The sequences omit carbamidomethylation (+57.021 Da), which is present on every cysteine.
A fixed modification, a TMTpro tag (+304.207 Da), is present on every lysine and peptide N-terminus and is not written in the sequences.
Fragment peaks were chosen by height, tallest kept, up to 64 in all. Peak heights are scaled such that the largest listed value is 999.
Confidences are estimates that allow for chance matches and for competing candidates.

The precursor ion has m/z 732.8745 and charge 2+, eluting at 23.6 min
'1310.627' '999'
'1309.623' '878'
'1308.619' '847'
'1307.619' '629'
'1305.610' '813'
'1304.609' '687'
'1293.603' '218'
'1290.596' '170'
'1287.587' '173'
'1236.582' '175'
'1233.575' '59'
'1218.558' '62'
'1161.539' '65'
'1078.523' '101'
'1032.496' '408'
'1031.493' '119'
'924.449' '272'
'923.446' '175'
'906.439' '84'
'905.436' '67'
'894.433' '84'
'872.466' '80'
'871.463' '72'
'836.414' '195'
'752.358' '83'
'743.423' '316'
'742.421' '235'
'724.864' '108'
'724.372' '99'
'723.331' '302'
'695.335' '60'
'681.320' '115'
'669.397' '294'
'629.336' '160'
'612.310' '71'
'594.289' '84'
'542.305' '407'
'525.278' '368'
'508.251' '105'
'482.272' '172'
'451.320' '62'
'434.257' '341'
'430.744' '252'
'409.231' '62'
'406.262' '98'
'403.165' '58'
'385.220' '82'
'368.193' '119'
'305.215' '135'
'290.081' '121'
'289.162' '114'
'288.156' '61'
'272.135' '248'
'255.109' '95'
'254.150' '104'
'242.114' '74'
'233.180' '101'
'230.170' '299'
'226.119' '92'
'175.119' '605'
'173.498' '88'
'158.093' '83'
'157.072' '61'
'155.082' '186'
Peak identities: {"175.119": "y1+ +R", "289.162": "y2+ +N", "542.305": "y5+ +PGV", "629.336": "y6+ +S", "742.421": "y7+ +L", "871.463": "y8+ +E", "1031.493": "y9+ +C", "434.257": "b1+ +E", "594.289": "b2+ +C", "723.331": "b3+ +E", "836.414": "b4+ +L", "923.446": "b5+ +S", "158.093": "y1-NH3+", "272.135": "y2-NH3+", "525.278": "y5-NH3+", "612.310": "y6-NH3+", "905.436": "b5-H2O+", "406.262": "a1+", "695.335": "a3+", "242.114": "int(SPG)", "254.150": "int(PGV)", "368.193": "int(PGVN)", "403.165": "int(CEL)", "305.215": "cleaved tag", "872.466": "y8+ isotope"}
Possible peptides:
#1 ECELSPGVNR: near certain
Elemental formula: C54[13C]7H102N16[15N]2O21S | Bond coverage: 7 of 9 | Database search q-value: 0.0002 | Protein match: Arsenite-resistance protein 2 (Srrt, A0A8I6AM26) | Protein's organism: Rattus norvegicus | Order taken from the database: P6-V8

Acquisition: The sample comes from Rattus norvegicus. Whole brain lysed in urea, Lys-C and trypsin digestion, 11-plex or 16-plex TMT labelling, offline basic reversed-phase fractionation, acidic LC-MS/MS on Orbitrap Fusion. Sample conditions: material: whole brain. The enzyme used for digestion was trypsin. The instrument was Orbitrap Fusion, and the fragmentation method was HCD.